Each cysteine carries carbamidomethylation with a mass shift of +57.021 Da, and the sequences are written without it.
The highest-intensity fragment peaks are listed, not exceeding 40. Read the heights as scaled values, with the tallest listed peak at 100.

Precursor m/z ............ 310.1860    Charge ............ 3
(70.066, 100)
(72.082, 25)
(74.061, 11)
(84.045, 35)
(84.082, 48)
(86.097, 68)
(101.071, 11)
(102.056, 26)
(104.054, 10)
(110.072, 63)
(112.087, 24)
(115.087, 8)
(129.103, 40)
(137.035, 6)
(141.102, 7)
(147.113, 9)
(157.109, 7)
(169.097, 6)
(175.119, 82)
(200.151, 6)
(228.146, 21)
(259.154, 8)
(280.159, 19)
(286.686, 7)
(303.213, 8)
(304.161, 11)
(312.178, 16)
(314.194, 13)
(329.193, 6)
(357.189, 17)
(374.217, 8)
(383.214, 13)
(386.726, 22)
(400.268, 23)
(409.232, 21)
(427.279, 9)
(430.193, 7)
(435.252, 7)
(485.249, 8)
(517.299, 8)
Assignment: RAEQLRR - 99%
Theoretical neutral mass: 927.5362 Da
Error: -0.1 ppm
Share of listed intensity explained: 43%
Bond coverage: 5 of 6
Protein's organism: Mus musculus
Measured neutral mass: 927.536 Da
Residues the ladder does not order: L5-R6
Fragment assignments: y1 175.119 | imm(L/I) 86.097 | imm(E-18) 84.045 | imm(E) 102.056 | imm(R-17) 112.087 | y6^2 386.726 | b2 228.146 | b3 357.189 | y2-17 314.194 | imm(Q) 101.071 | y3-17 427.279 | b4 485.249 | y4^2 286.686 | y1-18 157.109 | a3 329.193 | a2 200.151

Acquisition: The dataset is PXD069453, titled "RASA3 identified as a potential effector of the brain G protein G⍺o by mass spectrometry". Taxon: Mus musculus. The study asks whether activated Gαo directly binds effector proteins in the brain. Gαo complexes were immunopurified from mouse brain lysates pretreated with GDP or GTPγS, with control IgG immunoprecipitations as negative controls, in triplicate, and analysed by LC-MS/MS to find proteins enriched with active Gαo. Experimental condition: material: whole brain lysate immunoprecipitate; treatment: anti-Gαo IP, GDP; dose: 100 µM nucleotide; extract: gel plug in-gel tryptic digest. The peptides result from digestion with trypsin. The data come from Q Exactive Plus.